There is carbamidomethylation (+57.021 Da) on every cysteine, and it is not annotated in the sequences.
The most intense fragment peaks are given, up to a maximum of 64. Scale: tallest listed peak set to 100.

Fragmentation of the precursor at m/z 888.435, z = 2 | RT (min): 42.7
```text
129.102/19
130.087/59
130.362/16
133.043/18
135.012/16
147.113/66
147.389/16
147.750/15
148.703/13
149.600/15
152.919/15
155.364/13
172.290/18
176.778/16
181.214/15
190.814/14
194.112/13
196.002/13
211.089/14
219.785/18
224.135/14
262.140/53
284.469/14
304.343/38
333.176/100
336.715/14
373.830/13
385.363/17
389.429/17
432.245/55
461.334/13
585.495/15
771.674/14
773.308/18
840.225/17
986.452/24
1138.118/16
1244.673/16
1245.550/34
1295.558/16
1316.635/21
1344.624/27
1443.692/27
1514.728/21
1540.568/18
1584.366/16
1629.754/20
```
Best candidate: RNEELQSECVVVADK
Certainty: 0.90
Elemental formula: C72H122N22O28S
Cleavages seen: 6 of 14
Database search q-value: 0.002
Precursor neutral mass: 1774.855 Da
Fragment matches:
  333.176 y3+
  147.113 y1+
  130.087 y1-NH3+
  432.245 y4+
  262.140 y2+
  1245.550 b10+
  1443.692 b12+
  1344.624 b11+
  986.452 b8+
  1316.635 a11+
  1514.728 b13+
  1629.754 b14+
  129.102 y1-H2O+
  133.043 immonium C(cam)

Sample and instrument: enzyme=trypsin. The instrument in this experiment was Q Exactive.